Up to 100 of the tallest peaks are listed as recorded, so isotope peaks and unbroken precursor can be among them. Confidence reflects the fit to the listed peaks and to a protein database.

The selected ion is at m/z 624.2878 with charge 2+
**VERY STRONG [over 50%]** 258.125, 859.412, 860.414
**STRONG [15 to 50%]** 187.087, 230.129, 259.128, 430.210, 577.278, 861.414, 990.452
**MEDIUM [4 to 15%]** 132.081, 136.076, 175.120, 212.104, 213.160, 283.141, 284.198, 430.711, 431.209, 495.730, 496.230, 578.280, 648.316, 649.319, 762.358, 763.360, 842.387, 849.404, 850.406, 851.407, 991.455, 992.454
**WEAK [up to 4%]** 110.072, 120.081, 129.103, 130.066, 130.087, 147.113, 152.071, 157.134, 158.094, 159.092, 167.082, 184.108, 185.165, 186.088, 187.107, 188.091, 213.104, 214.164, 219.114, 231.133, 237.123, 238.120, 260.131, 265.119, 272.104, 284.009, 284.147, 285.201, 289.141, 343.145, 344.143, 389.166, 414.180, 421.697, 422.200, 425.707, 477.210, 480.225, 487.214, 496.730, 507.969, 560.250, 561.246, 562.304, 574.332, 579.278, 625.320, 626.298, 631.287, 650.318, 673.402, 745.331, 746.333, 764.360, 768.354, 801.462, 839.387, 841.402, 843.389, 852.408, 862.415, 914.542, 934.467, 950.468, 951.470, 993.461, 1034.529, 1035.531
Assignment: AWMPNAPSSMR (prob. 99%)
Mods: none
Calculated mass: 1246.5587 Da
Mass error: +1.9 ppm
Matched intensity: 79%
Bonds covered: 7 of 10
From protein: Hydroperoxide isomerase ALOXE3 (ALOXE3, Q9BYJ1)
Residues: 600-610
Neutral mass: 1246.561 Da
Residues whose order the peaks leave open: A1-W2, S8-M10
Annotated peaks:
y8 859.412
b2 258.125
y8 13C 860.414
y5 577.278
y8(2+) 430.210
y8 13C2 861.414
a2 230.129
b2 13C 259.128
y9 990.452
y8(2+) 13C 430.711
y7 762.358
y6 648.316
int PN 212.104
y9 13C 991.455
int PNA 283.141
y5 13C 578.280
y9(2+) 495.730
y1 175.120
y7 13C 763.360
y9 13C2 992.454
y8(2+) 13C2 431.209
y6 13C 649.319
y9(2+) 13C 496.230
y8-NH3 842.387
y8-NH3(2+) 421.697
a2 13C 231.133
y8 13C3 862.415
y5 13C2 579.278
y5-NH3 560.250
y7-NH3 745.331
y4 480.225
b3 389.166
y9(2+) 13C2 496.730
y7 13C2 764.360
y8-NH3(2+) 13C 422.200
imm(W) 159.092
y8-NH3 13C 843.389
int MPNA 414.180
y6 13C2 650.318
int PNA 13C 284.147
b2 13C2 260.131
int PN-CO 184.108
y8-H2O 841.402
int MPN 343.145
y5(2+) 289.141
int NA 186.088
y7-NH3 13C 746.333
y9 13C3 993.461
y1-NH3 158.094
b7 768.354
y6-NH3 631.287
y9-NH3(2+) 487.214

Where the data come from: The biological source of the sample is Homo sapiens. Acquired with HCD fragmentation.